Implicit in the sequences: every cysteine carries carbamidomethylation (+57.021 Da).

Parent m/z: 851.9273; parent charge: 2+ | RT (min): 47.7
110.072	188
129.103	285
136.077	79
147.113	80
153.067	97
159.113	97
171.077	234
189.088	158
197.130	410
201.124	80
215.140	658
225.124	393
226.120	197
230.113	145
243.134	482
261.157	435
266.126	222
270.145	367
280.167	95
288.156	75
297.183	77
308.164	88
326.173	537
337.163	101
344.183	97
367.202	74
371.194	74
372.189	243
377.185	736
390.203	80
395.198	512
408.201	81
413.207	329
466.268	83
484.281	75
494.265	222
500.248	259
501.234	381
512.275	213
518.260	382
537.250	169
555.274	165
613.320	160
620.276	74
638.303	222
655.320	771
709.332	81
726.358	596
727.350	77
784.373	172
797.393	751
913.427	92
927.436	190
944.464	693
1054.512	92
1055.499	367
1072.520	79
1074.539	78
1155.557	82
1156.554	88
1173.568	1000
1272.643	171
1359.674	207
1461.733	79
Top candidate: ELTSVTQFAAHQENK, 99%
Modified residues: none
Matched intensity: 79%
Bond coverage: 13 of 14
Measured neutral mass: 1701.840 Da
Order taken from the database: E1-L2
Fragment matches: immonium H at 110.07, y1-18 at 129.10, y1 at 147.11, internal TS-18 at 171.08, internal TS at 189.09, internal VT at 201.12, a2 at 215.14, b2-18 at 225.12, internal TQ at 230.11, b2 at 243.13, y2 at 261.16, internal HQ at 266.13, internal TSV-18 at 270.15, internal TSV at 288.16, b3-18 at 326.17, internal AHQ at 337.16, b3 at 344.18, y3-18 at 372.19, internal TQF at 377.19, y3 at 390.20, internal AAHQ at 408.20, b4-18 at 413.21, y4-18 at 500.25, y4-17 at 501.23, b5-18 at 512.28, y4 at 518.26, b6-18 at 613.32, y5 at 655.32, y6-17 at 709.33, y6 at 726.36, y7 at 797.39, y8-17 at 927.44, y8 at 944.46, y9-18 at 1054.51, y9-17 at 1055.50, y9 at 1072.52, y10-18 at 1155.56, y10-17 at 1156.55, y10 at 1173.57, y11 at 1272.64, y12 at 1359.67

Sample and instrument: The sample analysed here came from Homo sapiens. Frag. method: HCD.